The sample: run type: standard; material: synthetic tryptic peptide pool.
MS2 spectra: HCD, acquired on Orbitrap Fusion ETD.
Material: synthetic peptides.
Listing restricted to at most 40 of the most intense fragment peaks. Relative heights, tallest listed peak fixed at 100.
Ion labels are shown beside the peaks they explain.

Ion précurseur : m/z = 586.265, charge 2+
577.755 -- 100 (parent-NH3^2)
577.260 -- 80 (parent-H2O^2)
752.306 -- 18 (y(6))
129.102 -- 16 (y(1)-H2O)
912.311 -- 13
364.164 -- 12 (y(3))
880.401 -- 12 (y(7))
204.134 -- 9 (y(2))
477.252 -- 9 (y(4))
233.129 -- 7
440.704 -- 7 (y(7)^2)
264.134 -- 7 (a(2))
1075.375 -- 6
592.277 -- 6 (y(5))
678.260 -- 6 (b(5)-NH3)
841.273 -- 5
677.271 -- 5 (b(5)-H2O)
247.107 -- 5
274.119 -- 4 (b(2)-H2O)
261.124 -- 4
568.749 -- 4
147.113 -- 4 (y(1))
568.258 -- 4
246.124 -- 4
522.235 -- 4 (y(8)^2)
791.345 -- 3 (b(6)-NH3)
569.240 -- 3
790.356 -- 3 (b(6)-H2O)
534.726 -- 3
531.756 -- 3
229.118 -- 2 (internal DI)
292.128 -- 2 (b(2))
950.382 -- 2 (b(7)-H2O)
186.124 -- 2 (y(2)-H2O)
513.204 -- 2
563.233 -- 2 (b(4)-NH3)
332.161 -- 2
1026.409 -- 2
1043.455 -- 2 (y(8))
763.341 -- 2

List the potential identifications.
QYKC(+57.02)DIC(+57.02)GK 99%

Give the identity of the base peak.
At m/z 577.755: parent-NH3^2, corresponding to the whole peptide after loss of ammonia.

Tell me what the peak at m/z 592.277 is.
m/z 592.277 is y(5): the last 5 residues (DICGK), charge 1+.

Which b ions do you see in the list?
b2.

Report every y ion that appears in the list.
y1, y2, y3, y4, y5, y6, y7 and y8.